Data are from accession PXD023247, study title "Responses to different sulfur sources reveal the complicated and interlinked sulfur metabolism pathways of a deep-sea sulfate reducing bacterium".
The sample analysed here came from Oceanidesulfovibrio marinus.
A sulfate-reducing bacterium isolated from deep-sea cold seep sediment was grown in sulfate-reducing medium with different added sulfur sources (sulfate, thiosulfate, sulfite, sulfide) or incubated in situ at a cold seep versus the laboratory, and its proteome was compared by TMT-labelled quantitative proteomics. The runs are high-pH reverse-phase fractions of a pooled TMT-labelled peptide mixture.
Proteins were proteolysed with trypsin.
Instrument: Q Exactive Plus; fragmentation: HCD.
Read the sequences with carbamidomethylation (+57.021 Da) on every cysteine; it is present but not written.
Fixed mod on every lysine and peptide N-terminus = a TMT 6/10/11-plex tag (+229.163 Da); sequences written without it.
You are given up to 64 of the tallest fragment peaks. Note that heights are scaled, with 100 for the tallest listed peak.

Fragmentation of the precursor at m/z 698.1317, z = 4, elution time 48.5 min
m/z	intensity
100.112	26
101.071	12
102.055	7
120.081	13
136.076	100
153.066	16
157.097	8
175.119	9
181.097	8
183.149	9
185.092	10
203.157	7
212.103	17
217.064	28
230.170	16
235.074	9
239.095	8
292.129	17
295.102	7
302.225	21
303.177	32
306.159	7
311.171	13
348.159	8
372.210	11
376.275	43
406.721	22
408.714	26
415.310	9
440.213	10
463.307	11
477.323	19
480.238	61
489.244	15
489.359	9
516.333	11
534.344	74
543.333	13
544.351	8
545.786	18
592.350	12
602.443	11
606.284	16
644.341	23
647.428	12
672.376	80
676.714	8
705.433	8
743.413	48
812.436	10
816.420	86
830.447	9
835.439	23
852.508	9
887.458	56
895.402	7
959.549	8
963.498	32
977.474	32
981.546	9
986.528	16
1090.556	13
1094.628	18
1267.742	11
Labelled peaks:
ion	m/z
immonium Y	136.076
b4+	672.376
y3+	534.344
y1+	376.275
b6+	963.498
b5+	835.439
y2+	477.323
cleaved tag	230.170
int PNV	311.171
b3+	543.333
immonium Q	101.071
y4+	647.428
y3-H2O+	516.333
int PNVE	440.213
immonium E	102.055
Rank 1: LEAEYQPSPNVELLDGGTLGTK (0.90)
Molecular formula: C118[13C]8H203N27[15N]2O41; Error: +2.7 ppm; Intensity explained: 35%; Bond coverage: 8 of 21; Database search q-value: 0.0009; Protein match: HyaD/HybD family hydrogenase maturation endopeptidase (hybD, A0A6P1ZK69); Residues: 35-56; Organism: Oceanidesulfovibrio marinus; Measured neutral mass: 2788.498 Da; Residues whose order the peaks leave open: L1-A3, P7-T18